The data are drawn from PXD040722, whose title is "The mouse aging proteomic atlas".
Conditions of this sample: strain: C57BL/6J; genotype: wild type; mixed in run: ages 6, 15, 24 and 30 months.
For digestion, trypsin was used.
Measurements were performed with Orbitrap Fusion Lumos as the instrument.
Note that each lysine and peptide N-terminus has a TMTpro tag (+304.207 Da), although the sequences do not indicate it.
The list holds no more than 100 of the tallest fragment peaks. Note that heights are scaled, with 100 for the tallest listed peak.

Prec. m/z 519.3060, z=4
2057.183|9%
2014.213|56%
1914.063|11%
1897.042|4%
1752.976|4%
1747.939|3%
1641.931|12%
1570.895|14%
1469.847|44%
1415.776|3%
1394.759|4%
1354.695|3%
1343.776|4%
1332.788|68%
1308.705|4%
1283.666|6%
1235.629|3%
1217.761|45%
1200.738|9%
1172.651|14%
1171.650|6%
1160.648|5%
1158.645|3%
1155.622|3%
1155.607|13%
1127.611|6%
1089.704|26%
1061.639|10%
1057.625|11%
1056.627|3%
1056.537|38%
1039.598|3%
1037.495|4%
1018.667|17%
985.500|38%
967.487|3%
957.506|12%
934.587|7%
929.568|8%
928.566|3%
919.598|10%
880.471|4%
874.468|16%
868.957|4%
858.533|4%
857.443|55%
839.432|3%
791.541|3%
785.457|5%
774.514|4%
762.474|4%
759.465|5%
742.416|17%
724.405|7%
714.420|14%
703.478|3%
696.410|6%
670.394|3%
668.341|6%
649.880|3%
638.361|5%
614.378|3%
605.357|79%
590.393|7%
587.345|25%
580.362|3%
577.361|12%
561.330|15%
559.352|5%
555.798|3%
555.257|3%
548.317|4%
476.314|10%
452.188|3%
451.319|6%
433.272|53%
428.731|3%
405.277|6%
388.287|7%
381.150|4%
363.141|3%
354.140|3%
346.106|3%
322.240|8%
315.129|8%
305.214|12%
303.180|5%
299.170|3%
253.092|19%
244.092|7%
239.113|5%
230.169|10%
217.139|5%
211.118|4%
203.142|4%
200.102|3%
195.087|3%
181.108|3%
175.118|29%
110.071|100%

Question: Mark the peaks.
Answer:
mz,ion
110.071,Imm-H
175.118,y1
200.102,internal-QA
203.142,y2+++
211.118,internal-TH-CO
239.113,internal-TH
244.092,internal-DQ
253.092,internal-HD
299.170,internal-QAV
305.214,intact tag
315.129,internal-DQA
354.140,internal-THD
381.150,internal-HDQ
405.277,a1
433.272,b1
452.188,internal-HDQA
476.314,a2
577.361,a3
587.345,b3-H2O
590.393,y2-NH3
605.357,b3
703.478,y3-NH3
714.420,a4
724.405,b4-H2O
742.416,b4
774.514,y4-NH3
791.541,y4
839.432,b5-H2O
857.443,b5
919.598,y5
957.506,a6
967.487,b6-H2O
985.500,b6
1018.667,y6
1056.537,b7
1089.704,y7
1127.611,a8
1155.607,b8
1200.738,y8-NH3
1217.761,y8
1283.666,b9
1332.788,y9
1354.695,b10
1469.847,y10
1570.895,y11
1641.931,y12

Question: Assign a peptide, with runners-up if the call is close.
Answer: QATHDQAVQALKR
Reliability: 0.99

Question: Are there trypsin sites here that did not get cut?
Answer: Missed sites: 1, after K12.